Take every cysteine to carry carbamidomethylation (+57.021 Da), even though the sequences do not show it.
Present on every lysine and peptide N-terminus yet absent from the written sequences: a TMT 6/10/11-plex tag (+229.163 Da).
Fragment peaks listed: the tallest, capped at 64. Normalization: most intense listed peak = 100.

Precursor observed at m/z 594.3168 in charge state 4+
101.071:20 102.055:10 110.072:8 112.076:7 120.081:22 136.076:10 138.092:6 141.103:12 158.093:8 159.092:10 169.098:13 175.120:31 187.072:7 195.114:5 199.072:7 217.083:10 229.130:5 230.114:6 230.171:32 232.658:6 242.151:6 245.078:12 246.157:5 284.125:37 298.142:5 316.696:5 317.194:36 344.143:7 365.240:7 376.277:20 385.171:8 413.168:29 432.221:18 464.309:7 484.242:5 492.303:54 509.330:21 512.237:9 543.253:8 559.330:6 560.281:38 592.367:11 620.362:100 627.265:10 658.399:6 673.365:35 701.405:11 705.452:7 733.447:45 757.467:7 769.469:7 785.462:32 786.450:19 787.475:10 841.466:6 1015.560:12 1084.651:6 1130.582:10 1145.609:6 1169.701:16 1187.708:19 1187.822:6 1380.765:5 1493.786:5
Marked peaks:
  175.120 y1 +R
  246.157 y2 +A
  317.194 y3 +A
  432.221 y4 +D
  560.281 y5 +Q
  673.365 y6 +L
  786.450 y7 +L
  1015.560 y9 +TQ
  1130.582 y10 +D
  492.303 b2 +YV
  620.362 b3 +Q
  733.447 b4 +L
  1145.609 b8
  158.093 y1-NH3
  229.130 y2-NH3
  543.253 y5-NH3
  365.240 a1
  464.309 a2
  592.367 a3
  705.452 a4
  141.103 int. PA-CO
  169.098 int. PA
  187.072 int. AD
  199.072 int. DT-H2O
  217.083 int. DT
  230.114 int. TQ
  242.151 int. QL
  245.078 int. DE
  284.125 int. PAD
  413.168 int. PADE
  512.237 int. PADEV
  627.265 int. PADEVD
  101.071 imm. Q
  102.055 imm. E
  136.076 imm. Y
  230.171 tag ion
Proposed sequence: YVQLPADEVDTQLLQDAAR
Certainty: 99%
Precursor error: +0.1 ppm; Taxon: Homo sapiens; Precursor neutral mass: 2373.238 Da

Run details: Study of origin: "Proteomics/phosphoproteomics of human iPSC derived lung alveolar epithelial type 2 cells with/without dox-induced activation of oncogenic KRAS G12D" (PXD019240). Species of origin: Homo sapiens. Proteins were cut into peptides with trypsin. Instrument used: Q Exactive HF-X. Where isotope peaks gave a fragment's charge, it was converted to its singly charged m/z.